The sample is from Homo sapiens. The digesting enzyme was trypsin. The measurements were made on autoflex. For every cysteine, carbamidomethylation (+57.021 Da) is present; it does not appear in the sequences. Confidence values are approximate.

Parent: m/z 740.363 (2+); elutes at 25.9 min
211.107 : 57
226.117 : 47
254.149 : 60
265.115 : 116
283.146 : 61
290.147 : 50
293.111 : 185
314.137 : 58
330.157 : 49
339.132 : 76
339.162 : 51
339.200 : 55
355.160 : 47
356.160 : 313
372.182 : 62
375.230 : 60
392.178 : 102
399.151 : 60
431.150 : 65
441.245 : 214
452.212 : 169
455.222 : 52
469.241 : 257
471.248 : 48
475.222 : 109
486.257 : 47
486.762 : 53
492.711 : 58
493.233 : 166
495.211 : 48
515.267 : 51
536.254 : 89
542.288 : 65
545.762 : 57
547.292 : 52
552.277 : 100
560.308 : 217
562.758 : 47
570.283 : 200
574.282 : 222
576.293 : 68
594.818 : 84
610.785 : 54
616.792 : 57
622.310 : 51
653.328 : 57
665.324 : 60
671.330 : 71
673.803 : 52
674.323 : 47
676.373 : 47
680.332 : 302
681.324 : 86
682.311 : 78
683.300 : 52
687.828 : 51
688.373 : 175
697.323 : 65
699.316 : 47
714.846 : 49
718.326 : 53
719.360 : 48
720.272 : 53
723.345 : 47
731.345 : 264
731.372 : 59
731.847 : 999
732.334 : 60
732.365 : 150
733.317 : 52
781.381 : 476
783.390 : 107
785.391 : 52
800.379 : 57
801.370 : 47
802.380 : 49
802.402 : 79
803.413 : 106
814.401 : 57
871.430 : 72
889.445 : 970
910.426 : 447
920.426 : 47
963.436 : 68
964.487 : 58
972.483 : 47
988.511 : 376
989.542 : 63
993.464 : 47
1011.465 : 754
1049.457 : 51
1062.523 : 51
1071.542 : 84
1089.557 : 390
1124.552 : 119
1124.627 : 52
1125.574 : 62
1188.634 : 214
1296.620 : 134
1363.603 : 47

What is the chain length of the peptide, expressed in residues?
It contains 13 residues.

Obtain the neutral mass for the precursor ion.
Take the m/z, subtract 1.00728, multiply what remains by 2, and you get 1478.711 Da.

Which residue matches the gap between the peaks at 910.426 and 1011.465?
The difference is 101.039, which corresponds to threonine (T), residue mass 101.048.

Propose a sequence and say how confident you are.
PSGNLTETYVQDR - 99%

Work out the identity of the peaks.
y2 290.147
b4-NH3 339.132
b4 356.160
a5 441.245
b5-NH3 452.212
b5 469.241
internal TETY 495.211
a6 542.288
b6-H2O 552.277
b6 570.283
y5 680.332
b7-H2O 681.324
b7-NH3 682.311
p-H2O 2+ 731.345
p-NH3 2+ 731.847
y6 781.381
b8 800.379
y7 910.426
b9 963.436
y8-H2O 993.464
y8 1011.465
b10 1062.523
y9 1124.552